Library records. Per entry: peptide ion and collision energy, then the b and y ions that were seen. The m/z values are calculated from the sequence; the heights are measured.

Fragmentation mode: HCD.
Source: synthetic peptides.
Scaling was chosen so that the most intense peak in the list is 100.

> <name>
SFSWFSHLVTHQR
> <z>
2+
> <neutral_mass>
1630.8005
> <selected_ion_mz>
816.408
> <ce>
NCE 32
# m/z | интенсивность | отнесение
175.1190 | 19 | y1
235.1077 | 30 | b2
303.1775 | 17 | y2
322.1397 | 28 | b3
440.2365 | 23 | y3
445.7514 | 19 | y7^2
489.2674 | 17 | y8^2
508.2191 | 9 | b4
541.2841 | 57 | y4
562.8016 | 28 | y9^2
640.3525 | 62 | y5
655.2875 | 4 | b5
655.8412 | 30 | y10^2
699.3573 | 57 | y11^2
753.4366 | 70 | y6
772.8915 | 9 | y12^2
879.3784 | 15 | b7
890.4955 | 57 | y7
977.5275 | 100 | y8
992.4625 | 17 | b8
1091.5309 | 13 | b9
1124.5959 | 68 | y9
1192.5786 | 2 | b10
1310.6753 | 13 | y10
1397.7073 | 17 | y11

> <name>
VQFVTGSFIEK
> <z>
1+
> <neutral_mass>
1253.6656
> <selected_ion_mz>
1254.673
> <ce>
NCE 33
# m/z | интенсивность | отнесение
147.1128 | 6 | y1
228.1343 | 87 | b2
276.1554 | 16 | y2
375.2027 | 100 | b3
389.2395 | 19 | y3
474.2711 | 20 | b4
536.3079 | 41 | y4
575.3188 | 12 | b5
623.3399 | 32 | y5
632.3402 | 11 | b6
680.3614 | 63 | y6
719.3723 | 17 | b7
781.4091 | 83 | y7
866.4407 | 16 | b8
880.4775 | 34 | y8
979.5247 | 9 | b9
1027.5459 | 37 | y9
1108.5674 | 4 | b10
1155.6045 | 7 | y10

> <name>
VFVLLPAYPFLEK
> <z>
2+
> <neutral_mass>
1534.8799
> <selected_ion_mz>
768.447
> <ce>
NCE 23
# m/z | интенсивность | отнесение
247.1441 | 29 | b2
346.2125 | 38 | b3
459.2966 | 42 | b4
482.7606 | 8 | y8^2
539.3026 | 4 | y9^2
572.3807 | 27 | b5
633.3607 | 7 | y5
796.4240 | 2 | y6
867.4611 | 2 | y7
964.5139 | 100 | y8
1077.5979 | 14 | y9
1190.6820 | 9 | y10
1289.7504 | 4 | y11

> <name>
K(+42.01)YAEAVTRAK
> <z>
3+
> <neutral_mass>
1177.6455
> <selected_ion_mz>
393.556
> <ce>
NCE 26
# m/z | интенсивность | отнесение
147.1128 | 8 | y1
218.1499 | 2 | y2
238.1530 | 10 | y4^2
287.6872 | 11 | y5^2
323.2057 | 19 | y6^2
334.1761 | 23 | b2
374.2510 | 4 | y3
387.7271 | 16 | y7^2
405.2133 | 21 | b3
423.2456 | 53 | y8^2
475.2987 | 100 | y4
504.7773 | 47 | y9^2
534.2559 | 22 | b4
574.3671 | 36 | y5
605.2930 | 17 | b5
645.4042 | 45 | y6
774.4468 | 15 | y7
845.4839 | 10 | y8